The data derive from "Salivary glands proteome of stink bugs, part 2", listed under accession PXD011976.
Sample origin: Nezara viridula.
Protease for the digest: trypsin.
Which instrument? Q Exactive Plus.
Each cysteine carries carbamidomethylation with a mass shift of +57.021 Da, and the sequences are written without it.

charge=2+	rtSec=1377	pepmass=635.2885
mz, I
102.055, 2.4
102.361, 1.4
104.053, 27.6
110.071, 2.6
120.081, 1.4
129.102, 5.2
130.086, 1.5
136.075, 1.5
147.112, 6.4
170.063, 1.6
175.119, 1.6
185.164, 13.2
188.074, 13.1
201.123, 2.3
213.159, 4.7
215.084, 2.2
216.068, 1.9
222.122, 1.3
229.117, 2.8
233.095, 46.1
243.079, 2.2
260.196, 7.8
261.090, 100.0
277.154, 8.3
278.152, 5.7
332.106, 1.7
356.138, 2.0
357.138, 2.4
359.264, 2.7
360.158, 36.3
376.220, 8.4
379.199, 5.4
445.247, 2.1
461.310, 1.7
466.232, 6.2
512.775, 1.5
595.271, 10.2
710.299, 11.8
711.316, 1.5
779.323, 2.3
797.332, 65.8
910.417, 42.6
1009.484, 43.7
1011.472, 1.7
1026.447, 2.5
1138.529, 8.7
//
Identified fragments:
147.112	y1
278.152	y2
379.199	y3
466.232	y4
595.271	y5
710.299	y6
797.332	y7
910.417	y8
1009.484	y9
1138.529	y10
261.090	b2
360.158	b3
129.102	y1-H2O
130.086	y1-NH3
779.323	y7-H2O
243.079	b2-H2O
233.095	a2
185.164	internal VI-CO
201.123	internal IS
213.159	internal VI
229.117	internal EV
332.106	internal SDE
102.055	imm(E)
104.053	imm(M)
Possible peptides:
#1 MEVISDESTMK (confident)
Formula: C51H88N12O21S2 | Theoretical neutral mass: 1268.5628 Da | Cleavages seen: 10 of 10 | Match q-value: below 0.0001 | From protein: Cytosol aminopeptidase domain-containing protein (NEZAVI_LOCUS5220, A0A9P0H4J2) | Residues: 208-218 | Protein's organism: Nezara viridula | Stretches of unproven order: none